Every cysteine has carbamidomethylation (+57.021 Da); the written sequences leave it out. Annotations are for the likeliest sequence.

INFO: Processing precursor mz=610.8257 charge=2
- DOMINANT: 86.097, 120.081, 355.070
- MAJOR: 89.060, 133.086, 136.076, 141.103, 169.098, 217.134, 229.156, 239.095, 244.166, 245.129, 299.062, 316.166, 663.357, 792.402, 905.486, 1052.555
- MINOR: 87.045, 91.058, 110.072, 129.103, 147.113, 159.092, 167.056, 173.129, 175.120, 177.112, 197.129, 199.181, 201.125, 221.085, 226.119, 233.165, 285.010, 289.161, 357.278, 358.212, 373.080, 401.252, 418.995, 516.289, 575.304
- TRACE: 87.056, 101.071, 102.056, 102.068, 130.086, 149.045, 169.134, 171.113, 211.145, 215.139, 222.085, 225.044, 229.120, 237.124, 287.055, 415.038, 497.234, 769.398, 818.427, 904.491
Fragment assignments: immonium L/I 86.097, immonium F 120.081, y7 792.402, y8 905.486, y9 1052.555, b2 169.098, y6 663.357, a2 141.103, b3 316.166, int(PF) 245.129, int(PF-CO) 217.134, y10^2+ 575.304, y1 175.120, y3 289.161, y5 516.289, int(PFI) 358.212, immonium E 102.056, int(IG) 171.113, immonium N 87.056
Likeliest peptide: APFIEFNIGGR
Confidence: secure
Modifications: none
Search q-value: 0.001
Protein match: GEO10314p1 (Dmel\CG15423, Q9VQW5)
Location: 78-88
Species: Drosophila melanogaster

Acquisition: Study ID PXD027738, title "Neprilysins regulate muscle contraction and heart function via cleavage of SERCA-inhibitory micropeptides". Sampled organism(s): Drosophila melanogaster. Experimental condition: material: third instar larvae; genotype: mef2-Gal4 > UAS-Nep4A::roGFP (muscle overexpression of GFP-tagged Nep4); treatment: bait: Nep4A::roGFP; extract: anti-GFP pull-down, on-bead tryptic digest. Protease used: trypsin. Instrument: Q Exactive.